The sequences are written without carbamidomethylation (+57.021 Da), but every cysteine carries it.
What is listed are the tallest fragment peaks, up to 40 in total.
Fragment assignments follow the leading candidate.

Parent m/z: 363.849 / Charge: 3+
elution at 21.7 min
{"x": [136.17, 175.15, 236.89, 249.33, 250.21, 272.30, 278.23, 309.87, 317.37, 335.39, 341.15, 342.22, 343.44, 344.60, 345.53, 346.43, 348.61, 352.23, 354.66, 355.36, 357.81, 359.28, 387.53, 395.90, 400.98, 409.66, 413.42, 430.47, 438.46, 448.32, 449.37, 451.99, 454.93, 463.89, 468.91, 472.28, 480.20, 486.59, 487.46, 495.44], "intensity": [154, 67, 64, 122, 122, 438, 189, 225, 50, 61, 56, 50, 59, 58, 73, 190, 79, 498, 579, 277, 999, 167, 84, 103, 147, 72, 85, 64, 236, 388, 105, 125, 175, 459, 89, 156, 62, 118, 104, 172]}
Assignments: 463.89 = y8++, 272.30 = y2+, 309.87 = b5++ or y8+++, 359.28 = y3+, 472.28 = y4+, 136.17 = Y immonium, 400.98 = b7-H2O++, 413.42 = y7++, 409.66 = b7++, 175.15 = y1+, 236.89 = y4++
Plausible peptides:
- YTHTDLSPR (99%)
PTMs: none; Molecular formula: C47H72N14O16; Backbone bonds with an ion: 6 of 8; Neutral mass: 1088.525 Da; Residues whose order the peaks leave open: H3-D5

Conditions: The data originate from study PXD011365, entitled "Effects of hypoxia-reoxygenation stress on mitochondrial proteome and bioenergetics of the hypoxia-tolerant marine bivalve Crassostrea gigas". This one is from Magallana gigas. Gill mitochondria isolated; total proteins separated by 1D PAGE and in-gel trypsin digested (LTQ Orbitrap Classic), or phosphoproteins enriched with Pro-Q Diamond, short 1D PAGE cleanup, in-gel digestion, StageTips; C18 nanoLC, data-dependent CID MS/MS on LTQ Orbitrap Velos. Peptides were generated by digestion with trypsin. The experiment used CID for fragmentation. Fragment masses are of low resolution, good to about 0.5 m/z.